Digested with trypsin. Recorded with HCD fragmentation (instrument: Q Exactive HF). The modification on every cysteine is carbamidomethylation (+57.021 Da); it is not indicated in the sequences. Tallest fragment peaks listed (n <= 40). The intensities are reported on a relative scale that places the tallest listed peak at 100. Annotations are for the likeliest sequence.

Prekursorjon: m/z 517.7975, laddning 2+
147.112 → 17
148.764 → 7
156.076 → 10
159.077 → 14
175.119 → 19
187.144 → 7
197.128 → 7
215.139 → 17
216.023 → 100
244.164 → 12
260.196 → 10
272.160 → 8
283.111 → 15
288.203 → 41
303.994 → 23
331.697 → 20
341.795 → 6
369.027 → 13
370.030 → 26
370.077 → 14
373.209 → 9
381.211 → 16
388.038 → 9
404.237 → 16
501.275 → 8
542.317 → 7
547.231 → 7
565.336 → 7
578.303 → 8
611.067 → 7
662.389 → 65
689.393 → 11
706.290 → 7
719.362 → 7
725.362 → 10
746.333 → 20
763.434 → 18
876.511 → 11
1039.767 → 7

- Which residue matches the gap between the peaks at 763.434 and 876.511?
  The peaks are 113.077 apart, matching leucine or isoleucine (L/I) with residue mass 113.084.

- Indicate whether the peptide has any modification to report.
  No.

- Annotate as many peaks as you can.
  y6 = 662.39, y6²⁺ = 331.70, y7 = 763.43, y1 = 147.11, y3 = 381.21, b2 = 159.08, a3 = 244.16, y8 = 876.51, b4 = 373.21, b3 = 272.16, y5 = 565.34

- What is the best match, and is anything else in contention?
  * SALTPAIYAK (firm, 99%)

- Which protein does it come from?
  Creatine kinase S-type, mitochondrial (ckmt2a, A0A2R9YJH5), residues 65 to 74.

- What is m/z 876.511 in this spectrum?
  m/z: 876.511 | Ion: y8 | Description: the last 8 residues (LTPAIYAK), charge 1+